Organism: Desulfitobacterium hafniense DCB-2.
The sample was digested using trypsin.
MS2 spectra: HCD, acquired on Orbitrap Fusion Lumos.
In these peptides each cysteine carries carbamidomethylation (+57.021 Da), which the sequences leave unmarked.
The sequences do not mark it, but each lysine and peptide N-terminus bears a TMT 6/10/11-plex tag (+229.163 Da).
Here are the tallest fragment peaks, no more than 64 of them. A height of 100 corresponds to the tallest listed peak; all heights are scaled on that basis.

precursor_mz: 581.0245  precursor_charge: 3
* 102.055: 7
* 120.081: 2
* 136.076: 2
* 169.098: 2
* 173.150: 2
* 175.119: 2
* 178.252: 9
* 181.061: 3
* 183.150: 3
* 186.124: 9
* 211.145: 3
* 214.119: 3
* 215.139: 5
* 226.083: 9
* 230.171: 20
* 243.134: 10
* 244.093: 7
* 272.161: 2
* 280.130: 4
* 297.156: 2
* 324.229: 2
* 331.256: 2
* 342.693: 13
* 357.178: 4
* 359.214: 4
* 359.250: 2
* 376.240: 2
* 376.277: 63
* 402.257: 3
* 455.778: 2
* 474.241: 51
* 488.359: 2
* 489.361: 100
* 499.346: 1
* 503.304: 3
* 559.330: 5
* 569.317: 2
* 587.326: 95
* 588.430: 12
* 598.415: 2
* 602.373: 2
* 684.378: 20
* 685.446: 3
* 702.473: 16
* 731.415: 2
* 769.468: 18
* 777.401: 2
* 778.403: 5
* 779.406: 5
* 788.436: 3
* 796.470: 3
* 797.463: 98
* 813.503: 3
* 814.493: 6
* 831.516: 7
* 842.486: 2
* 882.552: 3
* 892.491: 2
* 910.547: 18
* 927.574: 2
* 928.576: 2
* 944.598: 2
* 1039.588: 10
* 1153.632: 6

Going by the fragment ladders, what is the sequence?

Precursor neutral mass is 1740.052 Da (m/z 581.0245, charge state 3+).

In the y series, reading runs from the C-terminus and begins at water plus a proton (19.018):
y1 376.277: +357.259 = K(+229.16)
y2 489.361: +113.084 = L/I
y3 588.430: +99.069 = V
y4 702.473: +114.043 = N
y5 831.516: +129.043 = E
y6 944.598: +113.082 = L/I
Spacing between the final y ion and MH+: 796.46 = a gap of unknown composition

In the b series, reading runs from the N-terminus and begins at a proton (1.007):
b1 359.214: +358.207 = E with the terminal +229.16
b2 474.241: +115.027 = D
b3 587.326: +113.085 = L/I
b4 684.378: +97.052 = P
b5 797.463: +113.085 = L/I
b6 910.547: +113.084 = L/I
b7 1039.588: +129.041 = E
b8 1153.632: +114.044 = N
Taking water and the last b ion from MH+ leaves 569.42 = a gap of unknown composition

Result: EDLPLLENVLK, 1740.044 Da (calculated). The masses do not tell L from I, so that choice is not read from the ladders.

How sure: 99%
Ions assigned: 102.055 immonium E | 183.150 internal-LP-CO | 186.124 internal-NV-CO | 211.145 internal-LP | 214.119 internal-NV | 215.139 internal-LE-CO | 226.083 internal-EN-H2O | 230.171 tag ion | 243.134 internal-LE | 244.093 internal-EN | 324.229 internal-LPL | 357.178 internal-LEN | 359.214 b1 | 359.250 y1-NH3 | 376.277 y1 | 474.241 b2 | 489.361 y2 | 559.330 a3 | 569.317 b3-H2O | 587.326 b3 | 588.430 y3 | 684.378 b4 | 685.446 y4-NH3 | 702.473 y4 | 769.468 a5 | 797.463 b5 | 813.503 y5-H2O | 814.493 y5-NH3 | 831.516 y5 | 882.552 a6 | 910.547 b6 | 927.574 y6-NH3 | 928.576 y6-NH3 isotope | 944.598 y6 | 1039.588 b7 | 1153.632 b8